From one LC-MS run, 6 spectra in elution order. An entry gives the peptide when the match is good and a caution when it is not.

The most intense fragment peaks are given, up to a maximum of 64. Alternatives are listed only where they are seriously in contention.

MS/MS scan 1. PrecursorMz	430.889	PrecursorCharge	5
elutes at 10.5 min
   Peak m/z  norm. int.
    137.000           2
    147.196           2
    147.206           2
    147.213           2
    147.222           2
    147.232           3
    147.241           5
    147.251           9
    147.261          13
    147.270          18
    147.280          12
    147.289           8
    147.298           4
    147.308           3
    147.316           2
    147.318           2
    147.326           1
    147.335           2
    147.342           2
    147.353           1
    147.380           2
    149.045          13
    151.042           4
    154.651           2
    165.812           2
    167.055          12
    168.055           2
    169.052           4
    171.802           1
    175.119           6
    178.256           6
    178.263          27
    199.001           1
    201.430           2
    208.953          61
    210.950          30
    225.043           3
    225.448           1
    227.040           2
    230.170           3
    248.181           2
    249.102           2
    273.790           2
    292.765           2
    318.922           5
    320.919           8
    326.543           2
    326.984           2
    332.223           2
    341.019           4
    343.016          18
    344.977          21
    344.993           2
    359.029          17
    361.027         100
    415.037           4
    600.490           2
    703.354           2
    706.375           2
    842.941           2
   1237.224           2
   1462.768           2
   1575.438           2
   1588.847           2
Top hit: unassigned

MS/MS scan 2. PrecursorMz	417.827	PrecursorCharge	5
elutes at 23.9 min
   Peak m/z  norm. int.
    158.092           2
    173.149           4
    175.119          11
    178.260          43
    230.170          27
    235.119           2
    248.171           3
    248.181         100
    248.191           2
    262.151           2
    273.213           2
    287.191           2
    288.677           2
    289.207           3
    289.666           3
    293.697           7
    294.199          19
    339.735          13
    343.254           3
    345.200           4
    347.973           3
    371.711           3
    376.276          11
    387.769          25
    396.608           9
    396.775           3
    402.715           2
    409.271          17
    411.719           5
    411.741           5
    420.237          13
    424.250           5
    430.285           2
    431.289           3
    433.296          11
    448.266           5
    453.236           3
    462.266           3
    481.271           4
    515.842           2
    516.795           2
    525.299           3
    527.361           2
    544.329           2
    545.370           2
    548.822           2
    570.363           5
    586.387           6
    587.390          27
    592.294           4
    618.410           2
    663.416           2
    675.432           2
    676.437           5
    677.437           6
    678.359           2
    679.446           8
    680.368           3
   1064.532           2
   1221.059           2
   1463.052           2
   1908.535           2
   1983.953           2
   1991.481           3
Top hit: unknown

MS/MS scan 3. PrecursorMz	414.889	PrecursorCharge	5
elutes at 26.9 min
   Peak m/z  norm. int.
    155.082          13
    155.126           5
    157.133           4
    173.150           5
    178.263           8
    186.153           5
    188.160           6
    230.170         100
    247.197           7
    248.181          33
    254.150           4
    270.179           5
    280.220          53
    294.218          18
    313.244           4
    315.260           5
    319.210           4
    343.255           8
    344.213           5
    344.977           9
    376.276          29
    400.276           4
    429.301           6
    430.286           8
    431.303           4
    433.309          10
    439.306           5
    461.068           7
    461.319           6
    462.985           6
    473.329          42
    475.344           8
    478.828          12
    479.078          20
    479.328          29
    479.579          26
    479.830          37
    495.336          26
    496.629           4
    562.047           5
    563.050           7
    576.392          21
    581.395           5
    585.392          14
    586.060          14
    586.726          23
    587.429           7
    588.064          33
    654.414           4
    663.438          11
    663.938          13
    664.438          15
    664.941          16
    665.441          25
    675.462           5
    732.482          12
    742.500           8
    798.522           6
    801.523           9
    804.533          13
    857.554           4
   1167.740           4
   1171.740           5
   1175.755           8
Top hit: (+229.16)-K(+229.16)PAGAK(+229.16)K(+229.16)PK(+229.16)
Match probability: 65%
Annotated peaks: 376.276 [y1 +K(+229.16)]; 473.329 [y2 +P]; 439.306 [y6^3+]; 462.985 [y7^3+ +A]; 742.500 [y8^2+ +P]; 495.336 [y8^3+]; 587.429 [b1 +(+229.16)-K(+229.16)]; 294.218 [b1^2+]; 230.170 [intact tag]

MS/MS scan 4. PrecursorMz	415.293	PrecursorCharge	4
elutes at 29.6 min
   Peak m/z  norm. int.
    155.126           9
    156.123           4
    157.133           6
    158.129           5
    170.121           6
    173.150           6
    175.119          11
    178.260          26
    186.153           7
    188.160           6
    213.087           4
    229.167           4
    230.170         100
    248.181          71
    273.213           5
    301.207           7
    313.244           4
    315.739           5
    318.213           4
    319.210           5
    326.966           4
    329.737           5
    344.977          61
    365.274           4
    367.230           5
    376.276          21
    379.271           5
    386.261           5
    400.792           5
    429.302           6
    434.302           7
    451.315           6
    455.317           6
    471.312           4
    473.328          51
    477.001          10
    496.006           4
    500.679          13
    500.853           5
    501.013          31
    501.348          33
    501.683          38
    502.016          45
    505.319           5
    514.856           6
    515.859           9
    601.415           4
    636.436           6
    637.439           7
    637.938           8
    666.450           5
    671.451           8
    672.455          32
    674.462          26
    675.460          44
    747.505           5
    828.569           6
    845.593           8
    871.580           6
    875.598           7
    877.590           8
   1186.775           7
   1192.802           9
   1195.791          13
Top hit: (+229.16)-AK(+229.16)VAK(+229.16)PK(+229.16)
Match probability: 85%
Chemical formula: C66[13C]16H144N14[15N]4O16
Share of listed intensity explained: 24%
Backbone bonds with an ion: 6 of 6
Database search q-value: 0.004
Protein match: H1.2 linker histone, cluster member (LOC100752904, G3HDU1)
Annotated peaks: 376.276 [y1 +K(+229.16)]; 473.328 [y2 +P]; 451.315 [y4^2+ +AK(+229.16)]; 500.853 [y5^2+ +V]; 301.207 [b1 +(+229.16)-A]; 329.737 [b2^2+ +K(+229.16)]; 379.271 [b3^2+ +V]; 828.569 [b4 +A]; 455.317 [y2-H2O]; 273.213 [a1]; 230.170 [intact tag]

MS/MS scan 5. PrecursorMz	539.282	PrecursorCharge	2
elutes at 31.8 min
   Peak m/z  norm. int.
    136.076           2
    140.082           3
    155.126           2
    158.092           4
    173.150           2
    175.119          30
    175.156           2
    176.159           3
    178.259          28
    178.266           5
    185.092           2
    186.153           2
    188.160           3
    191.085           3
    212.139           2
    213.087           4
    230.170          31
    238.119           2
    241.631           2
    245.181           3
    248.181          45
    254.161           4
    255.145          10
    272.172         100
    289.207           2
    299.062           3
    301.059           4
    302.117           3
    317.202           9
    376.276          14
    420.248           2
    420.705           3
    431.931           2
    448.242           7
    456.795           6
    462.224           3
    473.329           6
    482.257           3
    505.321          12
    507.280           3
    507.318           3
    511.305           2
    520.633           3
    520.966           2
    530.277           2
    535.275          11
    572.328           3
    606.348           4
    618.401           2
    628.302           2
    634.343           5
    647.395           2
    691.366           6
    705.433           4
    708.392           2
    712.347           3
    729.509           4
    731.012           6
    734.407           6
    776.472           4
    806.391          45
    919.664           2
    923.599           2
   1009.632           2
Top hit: (+229.16)-SMSVGDPR
Match probability: 95%
Chemical formula: C41[13C]4H77N12[15N]O15S
Share of listed intensity explained: 56%
Backbone bonds with an ion: 7 of 7
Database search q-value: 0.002
Annotated peaks: 175.119 [y1 +R]; 272.172 [y2 +P]; 317.202 [b1 +(+229.16)-S]; 448.242 [b2 +M]; 535.275 [b3 +S]; 634.343 [b4 +V]; 691.366 [b5 +G]; 806.391 [b6 +D]; 158.092 [y1-NH3]; 254.161 [y2-H2O]; 255.145 [y2-NH3]; 289.207 [a1]; 420.248 [a2]; 507.280 [a3]; 606.348 [a4]; 530.277 [precursor-H2O^2+]; 185.092 [int. DP-CO]; 213.087 [int. DP]; 230.170 [intact tag]

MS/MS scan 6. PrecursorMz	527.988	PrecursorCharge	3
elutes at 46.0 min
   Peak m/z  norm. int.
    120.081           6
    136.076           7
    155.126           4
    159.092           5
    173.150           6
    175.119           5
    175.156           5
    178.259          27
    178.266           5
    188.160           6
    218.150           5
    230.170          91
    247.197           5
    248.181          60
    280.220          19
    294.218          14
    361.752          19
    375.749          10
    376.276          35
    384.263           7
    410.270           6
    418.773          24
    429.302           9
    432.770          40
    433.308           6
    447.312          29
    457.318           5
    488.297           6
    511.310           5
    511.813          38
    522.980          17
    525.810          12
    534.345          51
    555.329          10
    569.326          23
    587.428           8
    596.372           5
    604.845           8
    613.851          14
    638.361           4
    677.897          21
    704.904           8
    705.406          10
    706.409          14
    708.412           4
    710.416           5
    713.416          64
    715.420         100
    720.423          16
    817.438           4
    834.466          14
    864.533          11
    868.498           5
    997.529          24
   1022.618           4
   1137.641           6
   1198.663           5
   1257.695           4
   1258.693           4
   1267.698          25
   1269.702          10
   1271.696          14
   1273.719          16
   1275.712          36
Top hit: no reliable match

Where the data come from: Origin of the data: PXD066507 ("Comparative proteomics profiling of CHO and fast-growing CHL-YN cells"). The sample under study is from Cricetulus griseus. RIPA lysis, DTT/iodoacetamide, SP3 cleanup, on-bead trypsin digestion, TMT10plex labelling, pooling, basic reversed-phase fractionation into 24 fractions; nanoLC C18 90 min gradient, Orbitrap Fusion Lumos, data-dependent top-15 HCD MS2. The sample: tmt channels: CHO-K1-IgG cells, CHL-YN-IgG cells, lung tissue (triplicates); fraction: 23. Enzyme: trypsin. Acquired on Orbitrap Fusion Lumos with HCD.